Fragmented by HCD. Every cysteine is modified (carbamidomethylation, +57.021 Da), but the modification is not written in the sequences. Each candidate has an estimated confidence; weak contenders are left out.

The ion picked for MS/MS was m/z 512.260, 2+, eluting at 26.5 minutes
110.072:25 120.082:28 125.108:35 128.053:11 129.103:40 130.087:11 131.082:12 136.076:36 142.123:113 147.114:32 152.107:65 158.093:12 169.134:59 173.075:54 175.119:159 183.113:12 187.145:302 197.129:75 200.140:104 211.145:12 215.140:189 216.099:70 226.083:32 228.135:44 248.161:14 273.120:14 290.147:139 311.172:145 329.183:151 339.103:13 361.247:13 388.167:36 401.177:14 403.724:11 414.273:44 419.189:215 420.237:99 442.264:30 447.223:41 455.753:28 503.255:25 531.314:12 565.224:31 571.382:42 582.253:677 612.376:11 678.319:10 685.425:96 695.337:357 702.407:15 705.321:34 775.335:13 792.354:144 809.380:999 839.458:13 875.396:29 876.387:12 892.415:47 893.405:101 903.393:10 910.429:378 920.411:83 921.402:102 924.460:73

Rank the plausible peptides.
LTNLYEDR (99%)

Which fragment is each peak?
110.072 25 ?
120.082 28 ?
125.108 35 ?
128.053 11 ?
129.103 40 ?
130.087 11 ?
131.082 12 ?
136.076 36 Y immonium
142.123 113 ?
147.114 32 ?
152.107 65 ?
158.093 12 y(1)-NH3
169.134 59 ?
173.075 54 ?
175.119 159 y(1)
183.113 12 ?
187.145 302 a(2)
197.129 75 b(2)-H2O
200.140 104 internal-NL-CO
211.145 12 ?
215.140 189 b(2)
216.099 70 internal-TN
226.083 32 ?
228.135 44 internal-NL
248.161 14 ?
273.120 14 y(2)-NH3
290.147 139 y(2)
311.172 145 b(3)-H2O
329.183 151 b(3)
339.103 13 ?
361.247 13 ?
388.167 36 ?
401.177 14 y(3)-H2O
403.724 11 ?
414.273 44 a(4)
419.189 215 y(3)
420.237 99 ?
442.264 30 b(4)
447.223 41 ?
455.753 28 ?
503.255 25 precursor-H2O++
531.314 12 ?
565.224 31 y(4)-NH3
571.382 42 ?
582.253 677 y(4)
612.376 11 ?
678.319 10 ?
685.425 96 ?
695.337 357 y(5)
702.407 15 ?
705.321 34 ?
775.335 13 ?
792.354 144 y(6)-NH3
809.380 999 y(6)
839.458 13 ?
875.396 29 ?
876.387 12 ?
892.415 47 y(7)-H2O
893.405 101 y(7)-NH3
903.393 10 ?
910.429 378 y(7)
920.411 83 ?
921.402 102 ?
924.460 73 ?